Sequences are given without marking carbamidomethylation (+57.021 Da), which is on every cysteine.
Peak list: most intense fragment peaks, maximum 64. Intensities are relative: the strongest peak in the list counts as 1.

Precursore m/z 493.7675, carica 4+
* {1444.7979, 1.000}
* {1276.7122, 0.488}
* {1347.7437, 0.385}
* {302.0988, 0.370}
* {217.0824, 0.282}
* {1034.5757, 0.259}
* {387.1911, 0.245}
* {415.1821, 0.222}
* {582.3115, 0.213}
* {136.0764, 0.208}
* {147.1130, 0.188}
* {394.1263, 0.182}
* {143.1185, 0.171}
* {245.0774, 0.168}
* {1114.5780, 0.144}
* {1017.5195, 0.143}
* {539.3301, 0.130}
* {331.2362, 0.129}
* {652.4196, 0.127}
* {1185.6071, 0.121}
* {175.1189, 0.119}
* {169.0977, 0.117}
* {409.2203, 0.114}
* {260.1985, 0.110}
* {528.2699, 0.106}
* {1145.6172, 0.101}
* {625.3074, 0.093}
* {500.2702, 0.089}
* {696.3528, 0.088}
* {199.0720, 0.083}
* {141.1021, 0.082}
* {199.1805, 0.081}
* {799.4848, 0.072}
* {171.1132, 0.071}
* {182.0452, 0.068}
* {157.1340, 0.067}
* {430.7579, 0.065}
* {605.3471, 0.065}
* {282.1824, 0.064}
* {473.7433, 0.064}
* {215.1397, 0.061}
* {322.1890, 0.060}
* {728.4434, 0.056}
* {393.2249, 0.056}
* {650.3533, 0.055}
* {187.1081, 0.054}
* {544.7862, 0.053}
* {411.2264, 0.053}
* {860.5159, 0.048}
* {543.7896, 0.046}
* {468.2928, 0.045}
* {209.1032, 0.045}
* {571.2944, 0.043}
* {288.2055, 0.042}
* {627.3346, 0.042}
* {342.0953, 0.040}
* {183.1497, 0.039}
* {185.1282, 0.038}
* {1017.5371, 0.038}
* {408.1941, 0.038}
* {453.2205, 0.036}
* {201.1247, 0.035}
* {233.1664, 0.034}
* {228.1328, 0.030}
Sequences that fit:
#1 N(deam)EGIIPALESSHALAHALK, almost certain, 98%
Formula: C87H142N24O28
Theoretical neutral mass: 1971.0425 Da
Mass error: -0.8 ppm
Backbone bonds with an ion: 15 of 18
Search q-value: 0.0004
From protein: Tryptophan synthase beta chain (trpB, A0A7H8UJM0)
Species: Enterobacter cloacae
Residues the ladder does not order: N1-E2, H12-A13
Fragment assignments: 147.1130 -> y_1, 260.1985 -> y_2, 331.2362 -> y_3, 468.2928 -> y_4, 539.3301 -> y_5, 652.4196 -> y_6, 860.5159 -> y_8, 430.7579 -> y_8^2, 1034.5757 -> y_10, 582.3115 -> y_11^2, 1276.7122 -> y_12, 1347.7437 -> y_13, 1444.7979 -> y_14, 245.0774 -> b_2, 302.0988 -> b_3, 415.1821 -> b_4, 528.2699 -> b_5, 625.3074 -> b_6, 696.3528 -> b_7, 1017.5371 -> y_10-17, 1145.6172 -> y_11-18, 217.0824 -> a_2, 387.1911 -> a_4, 500.2702 -> a_5, 141.1021 -> internal-PA-28, 143.1185 -> internal-GI-28, 157.1340 -> internal-AL-28, 169.0977 -> internal-PA, 171.1132 -> internal-GI, 185.1282 -> internal-AL, 209.1032 -> internal-HA, 282.1824 -> internal-IPA, 322.1890 -> internal-HAL, 393.2249 -> internal-HALA, 409.2203 -> internal-SHAL, 411.2264 -> internal-PALE

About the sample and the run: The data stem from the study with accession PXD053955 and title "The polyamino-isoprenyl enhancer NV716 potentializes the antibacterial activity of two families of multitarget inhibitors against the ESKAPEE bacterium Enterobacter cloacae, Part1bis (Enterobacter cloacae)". The sample was taken from Enterobacter cloacae. Experimental condition: strain: ATCC 23355; material: cell lysate; extract: streptavidin enrichment of click-labelled proteins. Enzymatic digestion was performed using trypsin. The data come from Q Exactive Plus. The software merged each recognised isotope cluster into one peak at charge 1.